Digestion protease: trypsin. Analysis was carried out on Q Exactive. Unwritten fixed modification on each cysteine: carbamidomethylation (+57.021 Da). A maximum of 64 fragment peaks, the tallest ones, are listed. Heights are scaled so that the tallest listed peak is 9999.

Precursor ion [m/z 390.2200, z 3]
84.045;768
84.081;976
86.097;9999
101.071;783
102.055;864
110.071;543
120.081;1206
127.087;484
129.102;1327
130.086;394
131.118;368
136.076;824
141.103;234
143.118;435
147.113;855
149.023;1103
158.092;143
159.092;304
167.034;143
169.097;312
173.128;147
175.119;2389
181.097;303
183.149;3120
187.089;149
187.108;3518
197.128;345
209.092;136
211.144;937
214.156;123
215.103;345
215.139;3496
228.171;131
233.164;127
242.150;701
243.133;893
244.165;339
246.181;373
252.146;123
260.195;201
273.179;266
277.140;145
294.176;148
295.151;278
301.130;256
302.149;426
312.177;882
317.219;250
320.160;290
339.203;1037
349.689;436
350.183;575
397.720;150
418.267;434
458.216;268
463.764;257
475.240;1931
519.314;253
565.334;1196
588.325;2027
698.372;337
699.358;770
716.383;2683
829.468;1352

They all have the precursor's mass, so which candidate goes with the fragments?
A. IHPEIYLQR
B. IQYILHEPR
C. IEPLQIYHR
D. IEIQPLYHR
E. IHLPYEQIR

C = IEPLQIYHR.

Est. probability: 99%
Assignments: 175.119 is y1; 312.177 is y2; 475.240 is y3; 588.325 is y4; 716.383 is y5; 829.468 is y6; 463.764 is y7++; 243.133 is b2; 158.092 is y1-NH3; 295.151 is y2-NH3; 458.216 is y3-NH3; 699.358 is y5-NH3; 350.183 is y5-NH3++; 215.139 is a2; 183.149 is PL-CO internal; 211.144 is PL internal; 214.156 is LQ-CO internal; 242.150 is LQ internal; 301.130 is YH internal; 339.203 is PLQ internal; 84.045 is imm E-H2O; 86.097 is imm L/I; 101.071 is imm Q; 102.055 is imm E; 110.071 is imm H; 136.076 is imm Y